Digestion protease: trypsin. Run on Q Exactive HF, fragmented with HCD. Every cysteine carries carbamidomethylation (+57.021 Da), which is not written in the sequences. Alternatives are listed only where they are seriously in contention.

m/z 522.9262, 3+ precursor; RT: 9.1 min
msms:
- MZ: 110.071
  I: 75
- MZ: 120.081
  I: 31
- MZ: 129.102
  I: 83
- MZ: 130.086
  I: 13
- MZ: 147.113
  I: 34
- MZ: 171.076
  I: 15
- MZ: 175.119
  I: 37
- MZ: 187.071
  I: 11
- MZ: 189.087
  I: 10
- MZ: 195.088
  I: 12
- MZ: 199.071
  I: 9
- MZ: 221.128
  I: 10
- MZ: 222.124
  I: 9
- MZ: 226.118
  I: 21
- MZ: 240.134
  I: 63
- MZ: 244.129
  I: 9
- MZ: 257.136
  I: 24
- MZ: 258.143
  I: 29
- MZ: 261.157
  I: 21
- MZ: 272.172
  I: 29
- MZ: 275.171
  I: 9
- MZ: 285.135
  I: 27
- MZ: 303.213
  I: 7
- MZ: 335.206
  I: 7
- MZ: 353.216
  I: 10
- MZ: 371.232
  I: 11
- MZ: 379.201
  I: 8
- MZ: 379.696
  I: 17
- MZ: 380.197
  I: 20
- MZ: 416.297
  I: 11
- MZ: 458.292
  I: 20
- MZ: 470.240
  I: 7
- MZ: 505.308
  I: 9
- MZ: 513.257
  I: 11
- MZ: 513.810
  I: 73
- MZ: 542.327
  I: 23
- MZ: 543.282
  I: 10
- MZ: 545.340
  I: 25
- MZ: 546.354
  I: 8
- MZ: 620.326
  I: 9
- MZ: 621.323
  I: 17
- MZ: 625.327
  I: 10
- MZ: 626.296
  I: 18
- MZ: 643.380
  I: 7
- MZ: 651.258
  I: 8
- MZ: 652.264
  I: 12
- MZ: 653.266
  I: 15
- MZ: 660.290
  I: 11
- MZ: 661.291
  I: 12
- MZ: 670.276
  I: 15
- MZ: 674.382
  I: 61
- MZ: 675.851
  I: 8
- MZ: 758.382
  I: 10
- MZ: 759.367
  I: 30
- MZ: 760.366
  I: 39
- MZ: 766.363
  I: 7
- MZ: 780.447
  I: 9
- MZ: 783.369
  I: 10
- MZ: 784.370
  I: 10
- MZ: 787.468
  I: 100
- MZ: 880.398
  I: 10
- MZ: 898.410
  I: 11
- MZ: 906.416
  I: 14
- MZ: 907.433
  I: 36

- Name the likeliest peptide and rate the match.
  ESTFQGHHTPAVQK 99%

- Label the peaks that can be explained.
  110.071 [immonium H]; 120.081 [immonium F]; 129.102 [y1-H2O+]; 130.086 [y1-NH3+]; 147.113 [y1+]; 189.087 [a2+]; 199.071 [b2-H2O+]; 258.143 [y2-NH3+]; 275.171 [y2+]; 542.327 [y5+]; 543.282 [y10-NH3++]; 625.327 [y11++]; 643.380 [y6+]; 675.851 [y12++]

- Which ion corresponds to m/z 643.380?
  The ion y6+ accounts for m/z 643.380: the last 6 residues (TPAVQK), charge 1+.

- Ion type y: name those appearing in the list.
  y1, y2, y5, y6, y11 and y12.